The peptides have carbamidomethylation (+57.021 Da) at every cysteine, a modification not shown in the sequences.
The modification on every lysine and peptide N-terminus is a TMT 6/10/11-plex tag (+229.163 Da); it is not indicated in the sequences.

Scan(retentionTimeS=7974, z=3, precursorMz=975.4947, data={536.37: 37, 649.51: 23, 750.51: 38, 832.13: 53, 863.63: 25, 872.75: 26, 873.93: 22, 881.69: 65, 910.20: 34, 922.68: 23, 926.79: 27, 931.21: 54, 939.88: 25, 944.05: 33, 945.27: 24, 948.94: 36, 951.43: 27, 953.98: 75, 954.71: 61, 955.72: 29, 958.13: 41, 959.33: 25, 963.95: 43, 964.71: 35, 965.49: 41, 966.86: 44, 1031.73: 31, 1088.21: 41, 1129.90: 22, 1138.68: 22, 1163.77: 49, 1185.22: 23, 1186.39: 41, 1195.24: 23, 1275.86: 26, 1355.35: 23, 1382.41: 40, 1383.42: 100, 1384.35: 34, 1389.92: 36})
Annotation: 536.37 y2 | 649.51 y3 | 750.51 y4 | 863.63 y5 | 1163.77 y8 | 832.13 b11(2+) | 881.69 b12(2+) | 910.20 b13(2+) | 966.86 b14(2+) | 1031.73 b15(2+) | 1088.21 b16(2+) | 1138.68 b17(2+) | 1195.24 b18(2+) | 872.75 b12-H2O(2+)
Interpretation: AYW[Oxidation]QVHM[Oxidation]DQLEVGNELTLCK (0.25); or AYW[Oxidation]QVH[Oxidation]MDQLEVGNELTLCK (0.05); or AYWQVH[Oxidation]M[Oxidation]DQLEVGNELTLCK (0.05)
These differ only in where the modification sits.
Neutral mass: 2923.462 Da

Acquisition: The sample was taken from Mus musculus. Recorded for this sample: strain: RAW 264.7; material: macrophage cells; extract: streptavidin enrichment of probe-crosslinked proteins. Protein cleavage by trypsin. Fragmented using CID. Expect fragment mass errors of up to 0.5 m/z.